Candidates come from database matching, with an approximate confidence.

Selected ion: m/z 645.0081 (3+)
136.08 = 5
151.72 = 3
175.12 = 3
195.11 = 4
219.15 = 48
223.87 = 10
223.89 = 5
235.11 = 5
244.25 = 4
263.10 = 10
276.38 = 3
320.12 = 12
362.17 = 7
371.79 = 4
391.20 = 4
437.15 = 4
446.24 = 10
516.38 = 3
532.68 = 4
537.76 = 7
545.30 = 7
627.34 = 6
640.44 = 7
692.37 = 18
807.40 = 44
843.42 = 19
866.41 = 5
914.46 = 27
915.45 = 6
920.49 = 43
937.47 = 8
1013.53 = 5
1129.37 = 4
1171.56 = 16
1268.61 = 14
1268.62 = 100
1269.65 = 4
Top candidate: DATKGLGAEAVIDFVNNAK (prob. 0.90)
Chemical formula: C84H137N23O29 | Theoretical neutral mass: 1931.9953 Da | Error: +3.7 ppm | Explained intensity: 37% | Bonds covered: 7 of 18 | Neutral mass: 1932.002 Da | Order not fixed by the main ion series: D1-E9, N16-K19
Identified fragments:
- int DFV, 362.17
- y(4), 446.24
- y(5), 545.30
- y(6), 692.37
- y(7), 807.40
- b(9), 843.42
- b(10), 914.46
- y(8), 920.49
- b(11), 1013.53

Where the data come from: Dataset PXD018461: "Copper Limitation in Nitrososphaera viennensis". Taxon: Nitrososphaera viennensis EN76. Sample details: strain: EN76; material: cells; treatment: copper limitation (TETA chelator); time: 13 days; extract: TRIzol protein extract. Proteolytic enzyme: trypsin. Instrument of acquisition: Q Exactive Plus. Fragment peaks have been charge-reduced to 1+ wherever their charge could be determined.